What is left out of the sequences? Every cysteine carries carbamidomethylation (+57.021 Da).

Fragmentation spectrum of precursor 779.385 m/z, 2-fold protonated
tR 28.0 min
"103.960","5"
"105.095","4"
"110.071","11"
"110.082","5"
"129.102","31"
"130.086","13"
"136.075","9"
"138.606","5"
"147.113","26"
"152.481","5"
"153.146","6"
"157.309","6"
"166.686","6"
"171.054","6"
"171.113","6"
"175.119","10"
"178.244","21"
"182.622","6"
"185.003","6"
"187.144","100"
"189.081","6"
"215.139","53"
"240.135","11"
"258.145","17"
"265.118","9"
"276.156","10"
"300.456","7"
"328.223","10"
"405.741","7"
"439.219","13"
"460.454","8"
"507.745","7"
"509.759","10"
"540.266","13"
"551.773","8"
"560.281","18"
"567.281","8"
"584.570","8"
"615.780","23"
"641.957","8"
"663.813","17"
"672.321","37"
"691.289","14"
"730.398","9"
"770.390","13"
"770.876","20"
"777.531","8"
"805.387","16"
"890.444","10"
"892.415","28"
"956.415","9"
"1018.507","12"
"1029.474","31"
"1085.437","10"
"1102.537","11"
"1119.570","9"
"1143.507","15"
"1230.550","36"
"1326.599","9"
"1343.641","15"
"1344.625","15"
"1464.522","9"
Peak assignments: y(1) = 147.113, y(2) = 276.156, y(3) = 439.219, y(4) = 540.266, y(6) = 805.387, y(7) = 892.415, y(8) = 1029.474, y(10) = 1230.550, y(10)(2+) = 615.780, y(11) = 1343.641, y(11)(2+) = 672.321, b(2) = 215.139, b(3) = 328.223, b(8) = 890.444, b(9) = 1018.507, b(9)(2+) = 509.759, b(10)(2+) = 560.281, y(1)-18 = 129.102, y(1)-17 = 130.086, y(2)-18 = 258.145, y(11)-17 = 1326.599, y(11)-17(2+) = 663.813, b(10)-17 = 1102.537, b(10)-17(2+) = 551.773, a(2) = 187.144, p-17(2+) = 770.876, internal TY = 265.118, H immonium = 110.071, Y immonium = 136.075
Interpretation: TIISNHSHQTYEK
Est. probability: 99%
Other candidates: n/a
Modifications: none | Chemical formula: C67H104N20O23 | Calculated monoisotopic mass: 1556.7583 Da | Matched intensity: 69% | Specificity: one end was not made by the enzyme

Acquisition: Origin (species): Prevotella intermedia ATCC 25611 = DSM 20706. The sample: strain: ATCC 25611. Peptides were generated by digestion with trypsin. Mass spectrometer: Orbitrap Fusion Lumos. Fragmentation method: HCD.